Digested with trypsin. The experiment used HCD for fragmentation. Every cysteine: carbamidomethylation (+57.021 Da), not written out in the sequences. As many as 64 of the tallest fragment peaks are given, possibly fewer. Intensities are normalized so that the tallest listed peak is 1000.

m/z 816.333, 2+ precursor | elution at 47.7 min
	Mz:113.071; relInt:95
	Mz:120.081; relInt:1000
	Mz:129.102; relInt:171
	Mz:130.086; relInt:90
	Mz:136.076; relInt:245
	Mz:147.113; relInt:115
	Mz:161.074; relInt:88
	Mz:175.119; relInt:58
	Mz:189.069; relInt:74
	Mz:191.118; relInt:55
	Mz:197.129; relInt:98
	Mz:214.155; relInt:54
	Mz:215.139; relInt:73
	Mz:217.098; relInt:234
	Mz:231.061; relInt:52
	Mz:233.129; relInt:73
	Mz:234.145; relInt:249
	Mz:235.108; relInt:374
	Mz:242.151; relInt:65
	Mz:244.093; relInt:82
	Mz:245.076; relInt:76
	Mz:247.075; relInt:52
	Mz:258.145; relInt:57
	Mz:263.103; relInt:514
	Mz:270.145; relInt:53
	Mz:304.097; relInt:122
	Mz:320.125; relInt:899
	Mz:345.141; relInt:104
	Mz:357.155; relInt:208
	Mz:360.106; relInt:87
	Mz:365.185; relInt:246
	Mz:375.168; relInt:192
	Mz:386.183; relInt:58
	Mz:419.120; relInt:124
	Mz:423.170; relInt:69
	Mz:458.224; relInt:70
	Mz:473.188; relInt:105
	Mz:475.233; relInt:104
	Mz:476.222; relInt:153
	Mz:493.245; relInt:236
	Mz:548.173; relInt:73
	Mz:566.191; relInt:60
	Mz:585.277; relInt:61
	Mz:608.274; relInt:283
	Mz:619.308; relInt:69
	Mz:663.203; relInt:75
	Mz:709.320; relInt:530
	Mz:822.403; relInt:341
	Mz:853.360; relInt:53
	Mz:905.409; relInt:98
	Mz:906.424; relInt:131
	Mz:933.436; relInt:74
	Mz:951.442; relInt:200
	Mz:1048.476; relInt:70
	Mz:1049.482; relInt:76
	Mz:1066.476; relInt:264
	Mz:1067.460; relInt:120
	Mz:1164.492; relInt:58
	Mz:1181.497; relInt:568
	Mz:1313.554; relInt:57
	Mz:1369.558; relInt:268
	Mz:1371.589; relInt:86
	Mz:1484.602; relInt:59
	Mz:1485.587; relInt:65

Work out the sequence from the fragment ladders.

Precursor m/z = 816.333, charge = 2+, neutral mass = 1630.651 Da.

y ions, from the C-terminus, starting at water plus a proton (19.018):
y1 147.113: +128.095 = K
y2 234.145: +87.032 = S
y3 365.185: +131.040 = M
y4 493.245: +128.060 = Q
y5 608.274: +115.029 = D
y6 709.320: +101.046 = T
y7 822.403: +113.083 = L/I
y8 951.442: +129.039 = E
y9 1066.476: +115.034 = D
y10 1181.497: +115.021 = D
y12 1369.558: +188.061 = tentatively G + M, or S + T, order unknown
y13 1484.602: +115.044 = D
Mass difference, last y ion to MH+: 147.06 = F

The b series goes from the N-terminus, and its starting value is a proton (1.007):
b2 263.103: +262.096 = tentatively D + F, or M + M, order unknown
b3 320.125: +57.022 = G
b5 566.191: +246.066 = tentatively D + M, order unknown

From b 320.125, y 1181.497 and the neutral mass: 131.04 = M

The matched peptide reads FDGMDDELTDQMSK and has a calculated mass of 1630.649 Da. The ladders do not distinguish L from I.

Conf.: near certain
Identified fragments:
- 120.081: immonium F
- 129.102: y1-H2O
- 130.086: y1-NH3
- 147.113: y1
- 161.074: internal GM-CO
- 189.069: internal GM
- 197.129: internal LT-H2O
- 215.139: internal LT
- 231.061: internal DD
- 234.145: y2
- 235.108: a2
- 244.093: internal DQ
- 245.076: internal DE
- 247.075: internal MD
- 263.103: b2
- 304.097: internal DGM
- 320.125: b3
- 345.141: internal TDQ
- 360.106: internal DDE
- 365.185: y3
- 458.224: internal LTDQ
- 473.188: internal DDEL
- 475.233: y4-H2O
- 476.222: y8^2+
- 493.245: y4
- 548.173: b5-H2O
- 566.191: b5
- 608.274: y5
- 663.203: b6-H2O
- 709.320: y6
- 822.403: y7
- 933.436: y8-H2O
- 951.442: y8
- 1048.476: y9-H2O
- 1049.482: y9-H2O 13C
- 1066.476: y9
- 1181.497: y10
- 1369.558: y12
- 1484.602: y13